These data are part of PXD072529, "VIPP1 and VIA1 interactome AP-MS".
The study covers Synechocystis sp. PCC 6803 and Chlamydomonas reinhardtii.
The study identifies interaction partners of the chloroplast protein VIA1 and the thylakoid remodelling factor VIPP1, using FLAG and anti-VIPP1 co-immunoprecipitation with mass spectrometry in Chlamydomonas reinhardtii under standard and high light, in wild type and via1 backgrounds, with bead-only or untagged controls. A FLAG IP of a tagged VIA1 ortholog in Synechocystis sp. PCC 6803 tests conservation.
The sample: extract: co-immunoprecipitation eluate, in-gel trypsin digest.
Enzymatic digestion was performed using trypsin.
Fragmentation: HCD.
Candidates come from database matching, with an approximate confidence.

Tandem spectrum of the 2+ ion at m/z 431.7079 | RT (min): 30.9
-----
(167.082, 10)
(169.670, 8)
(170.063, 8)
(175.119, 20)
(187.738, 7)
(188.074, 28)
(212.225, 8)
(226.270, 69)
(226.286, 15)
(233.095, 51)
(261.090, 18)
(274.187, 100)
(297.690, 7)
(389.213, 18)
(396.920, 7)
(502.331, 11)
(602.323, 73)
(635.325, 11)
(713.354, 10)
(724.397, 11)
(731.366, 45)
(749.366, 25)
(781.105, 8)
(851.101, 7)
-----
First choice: MENVDVR
Probability: 99%
PTMs: none; Precursor error: -0.2 ppm; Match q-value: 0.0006; Source protein: Mitochondrial chaperonin 60 (cpn60C, I2FKQ9); Protein positions: 336-342; Taxon: Chlamydomonas reinhardtii; Observed mass: 861.401 Da
Fragment ions: y(1) 175.119, a(2) 233.095, b(2) 261.090, y(2) 274.187, y(3) 389.213, y(5) 602.323, y(6)-H2O 713.354, y(6) 731.366